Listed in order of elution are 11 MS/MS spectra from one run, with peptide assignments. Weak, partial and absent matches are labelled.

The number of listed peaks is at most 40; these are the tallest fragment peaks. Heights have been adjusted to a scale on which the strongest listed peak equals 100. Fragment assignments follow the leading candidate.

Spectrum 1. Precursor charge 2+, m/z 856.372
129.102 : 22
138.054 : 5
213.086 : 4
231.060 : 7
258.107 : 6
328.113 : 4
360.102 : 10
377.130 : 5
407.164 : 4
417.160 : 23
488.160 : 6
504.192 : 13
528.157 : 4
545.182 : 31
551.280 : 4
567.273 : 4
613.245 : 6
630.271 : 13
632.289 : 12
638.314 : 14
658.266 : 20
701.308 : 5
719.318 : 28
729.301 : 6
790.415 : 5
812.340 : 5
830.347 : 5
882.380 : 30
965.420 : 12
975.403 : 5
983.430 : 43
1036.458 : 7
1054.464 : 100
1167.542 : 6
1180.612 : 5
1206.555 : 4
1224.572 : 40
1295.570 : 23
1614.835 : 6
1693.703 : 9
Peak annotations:
- 1054.464: y10
- 983.430: y9
- 1224.572: y12
- 545.182: b5
- 882.380: y8
- 719.318: y7
- 1295.570: b12
- 417.160: y4
- 658.266: b6
- 630.271: a6
- 504.192: y5
- 965.420: y9-H2O
- 632.289: y6
- 360.102: b3
- 1036.458: y10-H2O
- 231.060: b2
- 1167.542: y11
- 729.301: b7
- 488.160: b4
- 258.107: int. EQ
- 975.403: b9-H2O
- 812.340: b8-H2O
- 830.347: b8
- 701.308: y7-H2O
- 328.113: int. PDD
- 528.157: b5-NH3
- 213.086: int. PD
- 1206.555: y12-H2O
Leading candidate: DDEQGIATYSKSPDDA (99%)

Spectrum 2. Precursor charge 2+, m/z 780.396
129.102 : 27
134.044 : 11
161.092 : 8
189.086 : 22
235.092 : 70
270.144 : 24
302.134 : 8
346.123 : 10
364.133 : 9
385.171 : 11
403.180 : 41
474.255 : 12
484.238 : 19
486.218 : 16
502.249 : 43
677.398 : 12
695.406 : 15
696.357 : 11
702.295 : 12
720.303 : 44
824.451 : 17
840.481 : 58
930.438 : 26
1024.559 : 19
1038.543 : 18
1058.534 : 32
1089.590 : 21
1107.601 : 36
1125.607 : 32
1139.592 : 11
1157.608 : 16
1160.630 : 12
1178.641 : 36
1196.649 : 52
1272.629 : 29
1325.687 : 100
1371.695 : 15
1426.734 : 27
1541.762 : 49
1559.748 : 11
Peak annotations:
- 1325.687: b13
- 235.092: y2
- 840.481: b8
- 1196.649: b12
- 720.303: y7
- 502.249: b5
- 403.180: b4
- 1178.641: b12-H2O
- 1107.601: b11-H2O
- 1125.607: b11
- 1058.534: y10
- 1272.629: y12
- 1426.734: b14
- 930.438: y9
- 270.144: b3-H2O
- 189.086: b2
- 484.238: b5-H2O
- 1024.559: b10
- 1157.608: y11
- 486.218: int. PSTAE
- 1371.695: y13
- 702.295: y7-H2O
- 474.255: a5
- 1139.592: y11-H2O
- 134.044: y1
- 385.171: b4-H2O
- 346.123: y3-H2O
- 364.133: y3
- 302.134: int. TAE
- 161.092: a2
Leading candidate: STVDVKPLPSTAETD (99%)

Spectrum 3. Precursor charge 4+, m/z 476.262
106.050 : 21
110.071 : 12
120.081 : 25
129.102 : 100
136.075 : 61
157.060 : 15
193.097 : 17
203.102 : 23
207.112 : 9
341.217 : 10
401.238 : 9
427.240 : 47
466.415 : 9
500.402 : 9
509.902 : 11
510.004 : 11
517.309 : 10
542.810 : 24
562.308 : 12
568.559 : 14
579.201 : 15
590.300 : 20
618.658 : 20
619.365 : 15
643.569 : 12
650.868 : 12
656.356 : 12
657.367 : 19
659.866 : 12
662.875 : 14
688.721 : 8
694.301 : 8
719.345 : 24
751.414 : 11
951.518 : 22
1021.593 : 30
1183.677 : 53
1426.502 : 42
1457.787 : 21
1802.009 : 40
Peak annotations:
- 136.075: Imm-Y
- 1183.677: y10
- 427.240: b5
- 120.081: Imm-F
- 719.345: b7
- 542.810: y9^2+
- 203.102: y2
- 951.518: parent^2+
- 1457.787: y12-H2O
- 106.050: y1
- 590.300: b6
- 562.308: a6
- 110.071: Imm-H
Leading candidate: ARGAAYEVFKIIDHKPS (90%)

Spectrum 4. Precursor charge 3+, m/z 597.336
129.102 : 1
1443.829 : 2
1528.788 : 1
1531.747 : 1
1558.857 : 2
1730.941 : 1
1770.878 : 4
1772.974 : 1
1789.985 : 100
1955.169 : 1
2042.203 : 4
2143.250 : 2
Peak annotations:
- 1789.985: parent
- 1443.829: b12
- 1558.857: b13
Leading candidate: RGLRVIEITIYEDRG (60%)

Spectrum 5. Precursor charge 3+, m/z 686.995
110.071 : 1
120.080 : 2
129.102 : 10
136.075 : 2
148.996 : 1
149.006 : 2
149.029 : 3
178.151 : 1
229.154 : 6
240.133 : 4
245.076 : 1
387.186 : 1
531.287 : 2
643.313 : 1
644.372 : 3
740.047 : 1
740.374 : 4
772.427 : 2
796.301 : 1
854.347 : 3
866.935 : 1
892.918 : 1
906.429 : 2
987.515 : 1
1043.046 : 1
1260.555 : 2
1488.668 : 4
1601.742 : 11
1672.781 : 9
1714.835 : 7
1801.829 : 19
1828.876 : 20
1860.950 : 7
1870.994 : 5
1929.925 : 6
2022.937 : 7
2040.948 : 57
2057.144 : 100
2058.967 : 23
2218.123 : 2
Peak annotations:
- 2058.967: parent
- 1801.829: y15
- 1601.742: y13
- 1672.781: y14
- 1929.925: y16
- 240.133: b2-H2O
- 1488.668: y12
- 854.347: y7
- 120.080: Imm-F
- 1260.555: y10
- 245.076: y2-H2O
- 387.186: b3
Leading candidate: EKEAIEVFMKNSFKDED (90%)
Probably co-isolated: YQQQGRLDKLTVTSQNLQLENLR, 4+, precursor 687.12. Ions: y4 531.287, y5 644.372, y6 772.427, b16 1860.950

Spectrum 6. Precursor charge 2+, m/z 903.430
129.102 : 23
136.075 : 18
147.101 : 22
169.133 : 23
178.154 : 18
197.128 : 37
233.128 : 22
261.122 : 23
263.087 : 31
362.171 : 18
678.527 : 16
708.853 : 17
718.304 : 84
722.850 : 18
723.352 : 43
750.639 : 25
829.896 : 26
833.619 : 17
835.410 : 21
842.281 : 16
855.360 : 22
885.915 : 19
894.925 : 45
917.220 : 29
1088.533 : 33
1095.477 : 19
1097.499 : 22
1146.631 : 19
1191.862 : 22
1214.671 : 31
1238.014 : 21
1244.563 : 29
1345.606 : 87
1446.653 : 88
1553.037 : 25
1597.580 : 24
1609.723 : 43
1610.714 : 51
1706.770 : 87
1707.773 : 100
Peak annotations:
- 1707.773: y15 13C
- 1446.653: y13
- 1345.606: y12
- 1706.770: y15
- 718.304: y7
- 1610.714: y14 13C
- 1609.723: y14
- 197.128: b2
- 1088.533: b9
- 263.087: y2
- 1244.563: y11
- 829.896: b15^2+
- 261.122: int. PY
- 169.133: a2
- 1097.499: y10
- 855.360: y8
- 233.128: int. PY-CO
- 722.850: b13^2+
- 136.075: Imm-Y
- 362.171: int. PYT
Leading candidate: VPYTTFIEHPMAGVDE (99%)

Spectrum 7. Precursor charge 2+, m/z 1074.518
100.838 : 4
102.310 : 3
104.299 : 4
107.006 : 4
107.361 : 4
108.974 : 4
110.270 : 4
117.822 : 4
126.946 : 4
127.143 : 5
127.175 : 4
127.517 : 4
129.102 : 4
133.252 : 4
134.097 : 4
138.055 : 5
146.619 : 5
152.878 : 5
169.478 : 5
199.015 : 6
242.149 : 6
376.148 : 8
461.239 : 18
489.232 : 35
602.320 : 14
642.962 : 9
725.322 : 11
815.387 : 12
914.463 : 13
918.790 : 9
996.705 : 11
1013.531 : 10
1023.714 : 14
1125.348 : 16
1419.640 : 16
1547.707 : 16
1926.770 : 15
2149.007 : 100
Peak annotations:
- 489.232: b4
- 461.239: a4
- 602.320: b5
- 914.463: y8
- 815.387: y7
- 1013.531: y9
- 376.148: b3
- 129.102: y1-H2O
Leading candidate: [-17.0265]-QTYIIQEEM[+15.9949]VVTEHVSDK (90%)

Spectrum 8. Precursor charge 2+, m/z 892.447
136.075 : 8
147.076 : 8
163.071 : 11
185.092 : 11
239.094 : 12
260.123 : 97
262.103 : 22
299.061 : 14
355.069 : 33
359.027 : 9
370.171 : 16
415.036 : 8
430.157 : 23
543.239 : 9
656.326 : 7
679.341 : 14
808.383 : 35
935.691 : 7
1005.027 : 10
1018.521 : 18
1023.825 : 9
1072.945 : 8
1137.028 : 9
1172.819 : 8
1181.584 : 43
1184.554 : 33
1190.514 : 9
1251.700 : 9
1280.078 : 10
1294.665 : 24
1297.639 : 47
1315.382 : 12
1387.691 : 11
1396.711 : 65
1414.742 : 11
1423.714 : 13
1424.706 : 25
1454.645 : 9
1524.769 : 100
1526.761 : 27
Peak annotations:
- 1524.769: b13
- 260.123: y3
- 1396.711: b12
- 1297.639: b11
- 1184.554: b10
- 430.157: b4
- 370.171: y4-H2O
- 163.071: y2
- 185.092: int. PS
- 543.239: b5
- 136.075: Imm-Y
- 656.326: b6
Leading candidate: DAQDIIVYHELVQPSG (99%)

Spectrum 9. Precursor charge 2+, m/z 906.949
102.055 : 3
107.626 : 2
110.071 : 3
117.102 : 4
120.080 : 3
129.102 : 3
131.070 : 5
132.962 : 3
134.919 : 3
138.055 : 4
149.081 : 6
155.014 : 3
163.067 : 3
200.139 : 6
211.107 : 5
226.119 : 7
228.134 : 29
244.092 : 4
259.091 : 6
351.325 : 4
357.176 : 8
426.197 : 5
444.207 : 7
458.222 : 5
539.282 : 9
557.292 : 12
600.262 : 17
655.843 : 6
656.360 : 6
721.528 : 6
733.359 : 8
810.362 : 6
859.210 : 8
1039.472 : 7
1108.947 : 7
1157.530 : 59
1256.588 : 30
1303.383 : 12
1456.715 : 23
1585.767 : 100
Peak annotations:
- 1585.767: y14
- 1157.530: y10
- 1256.588: y11
- 228.134: b2
- 1456.715: y13
- 600.262: y5
- 557.292: b5
- 539.282: b5-H2O
- 733.359: b13^2+
- 357.176: b3
- 444.207: b4
- 200.139: a2
- 656.360: b6
- 259.091: int. EE
- 426.197: b4-H2O
- 211.107: b2-NH3
- 458.222: int. QESL
- 110.071: Imm-H
- 102.055: y1-H2O
Leading candidate: VQESLVSEEIVHDLDT (90%)

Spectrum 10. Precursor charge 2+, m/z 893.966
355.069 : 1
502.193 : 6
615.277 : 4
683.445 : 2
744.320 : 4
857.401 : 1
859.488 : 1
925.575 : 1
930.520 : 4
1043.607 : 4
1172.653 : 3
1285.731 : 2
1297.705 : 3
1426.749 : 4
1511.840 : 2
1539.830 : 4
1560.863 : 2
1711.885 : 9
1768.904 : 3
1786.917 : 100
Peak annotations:
- 1786.917: parent
- 1711.885: b15
- 502.193: b4
- 1426.749: b12
- 930.520: y9
- 744.320: b6
- 1043.607: y10
- 1539.830: b13
- 615.277: b5
- 1297.705: b11
- 1172.653: y11
- 1511.840: a13
- 1560.863: y14
- 1285.731: y12
- 859.488: y8
- 857.401: b7
Leading candidate: [-17.0265]-QDFQLEIAKKIEIGDG (99%)

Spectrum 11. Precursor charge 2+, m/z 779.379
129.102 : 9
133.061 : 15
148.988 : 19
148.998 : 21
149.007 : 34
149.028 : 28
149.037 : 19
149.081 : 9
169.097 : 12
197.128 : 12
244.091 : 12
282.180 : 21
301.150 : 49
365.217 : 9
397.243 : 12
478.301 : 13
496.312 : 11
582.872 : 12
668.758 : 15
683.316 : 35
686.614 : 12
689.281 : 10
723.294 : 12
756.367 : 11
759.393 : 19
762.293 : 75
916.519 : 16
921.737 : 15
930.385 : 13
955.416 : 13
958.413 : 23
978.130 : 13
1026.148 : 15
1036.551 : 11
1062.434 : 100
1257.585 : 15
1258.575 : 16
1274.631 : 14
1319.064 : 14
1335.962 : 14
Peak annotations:
- 1062.434: y10
- 301.150: y3
- 282.180: b3-H2O
- 133.061: y1
- 1257.585: b12
- 478.301: b5-H2O
- 397.243: b4
- 496.312: b5
Leading candidate: ISVPVPEFADSDPAN (90%)

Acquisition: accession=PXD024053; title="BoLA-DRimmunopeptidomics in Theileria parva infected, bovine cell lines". Species of origin: Bos taurus. Immunopeptidomics of Theileria parva-infected bovine lymphocyte cell lines with defined BoLA genotypes, to identify parasite peptides presented by BoLA-I and BoLA-DR as candidate T-cell antigens. These runs hold BoLA-DR (ILA-21) eluted peptides from individual cell lines, split into pooled odd and even HPLC fractions. The peptides were analyzed without enzymatic digestion.